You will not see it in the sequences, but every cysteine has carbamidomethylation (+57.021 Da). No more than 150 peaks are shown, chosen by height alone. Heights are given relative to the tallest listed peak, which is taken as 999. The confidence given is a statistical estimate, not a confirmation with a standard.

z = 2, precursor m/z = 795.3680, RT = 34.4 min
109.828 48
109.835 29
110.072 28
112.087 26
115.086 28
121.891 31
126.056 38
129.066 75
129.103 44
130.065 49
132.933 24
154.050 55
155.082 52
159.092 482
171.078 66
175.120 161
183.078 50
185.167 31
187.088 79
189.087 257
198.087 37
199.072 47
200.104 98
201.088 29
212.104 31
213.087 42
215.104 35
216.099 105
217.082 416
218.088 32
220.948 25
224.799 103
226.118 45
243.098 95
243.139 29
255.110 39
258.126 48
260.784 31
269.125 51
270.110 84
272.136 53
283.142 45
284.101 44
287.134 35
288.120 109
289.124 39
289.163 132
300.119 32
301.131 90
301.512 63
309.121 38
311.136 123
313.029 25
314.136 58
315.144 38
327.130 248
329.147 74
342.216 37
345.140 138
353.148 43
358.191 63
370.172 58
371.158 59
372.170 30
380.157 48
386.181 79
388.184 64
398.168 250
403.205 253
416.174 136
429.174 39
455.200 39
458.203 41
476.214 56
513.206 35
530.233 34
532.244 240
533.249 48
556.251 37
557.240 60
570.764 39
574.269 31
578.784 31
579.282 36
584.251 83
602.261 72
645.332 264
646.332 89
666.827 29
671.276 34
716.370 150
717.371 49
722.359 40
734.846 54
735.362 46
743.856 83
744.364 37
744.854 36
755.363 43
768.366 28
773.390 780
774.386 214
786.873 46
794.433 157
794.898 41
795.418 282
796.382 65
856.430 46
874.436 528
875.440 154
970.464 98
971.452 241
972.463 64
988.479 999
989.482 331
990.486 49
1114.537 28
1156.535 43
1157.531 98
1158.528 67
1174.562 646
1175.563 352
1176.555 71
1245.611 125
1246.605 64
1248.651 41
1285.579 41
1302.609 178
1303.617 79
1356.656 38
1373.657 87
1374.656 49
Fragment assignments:
- 175.120: y1
- 289.163: y2
- 403.205: y3
- 532.244: y4
- 645.332: y5
- 716.370: y6
- 773.390: y7
- 874.436: y8
- 988.479: y9
- 1174.562: y10
- 1245.611: y11
- 1302.609: y12
- 1373.657: y13
- 217.082: b2
- 288.120: b3
- 345.140: b4
- 416.174: b5
- 602.261: b6
- 272.136: y2-NH3
- 386.181: y3-NH3
- 856.430: y8-H2O
- 970.464: y9-H2O
- 971.452: y9-NH3
- 1156.535: y10-H2O
- 1157.531: y10-NH3
- 578.784: y10-H2O++
- 1285.579: y12-NH3
- 199.072: b2-H2O
- 270.110: b3-H2O
- 327.130: b4-H2O
- 398.168: b5-H2O
- 584.251: b6-H2O
- 189.087: a2
- 388.184: a5
- 129.066: internal AG
- 183.078: internal EA-H2O
- 198.087: internal NT-H2O
- 200.104: internal AGA
- 201.088: internal EA
- 216.099: internal NT
- 258.126: internal AW
- 301.131: internal WN
- 315.144: internal GAW
- 329.147: internal EAGA
- 372.170: internal AWN
- 112.087: immonium R-NH3
- 159.092: immonium W
- 218.088: b2 isotope
- 289.124: b3 isotope
- 533.249: y4 isotope
- 579.282: y10-H2O++ isotope
- 646.332: y5 isotope
- 717.371: y6 isotope
- 875.440: y8 isotope
- 972.463: y9-NH3 isotope
- 989.482: y9 isotope
- 990.486: y9 2nd isotope
- 1158.528: y10-NH3 isotope
- 1175.563: y10 isotope
- 1246.605: y11 isotope
- 1303.617: y12 isotope
- 1374.656: y13 isotope
Candidates:
#1 SEAGAWNTGAIENNR | about even, 50%
#2 SEAGAWNTGALENNR | about even, 50%
I/L variants: identical fragment masses.

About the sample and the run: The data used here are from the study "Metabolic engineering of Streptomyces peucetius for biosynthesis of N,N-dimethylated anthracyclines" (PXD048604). Organism of origin: Streptomyces peucetius subsp. caesius. The sample was digested using trypsin. The fragmentation method was HCD, and the measurements were made on Q Exactive HF.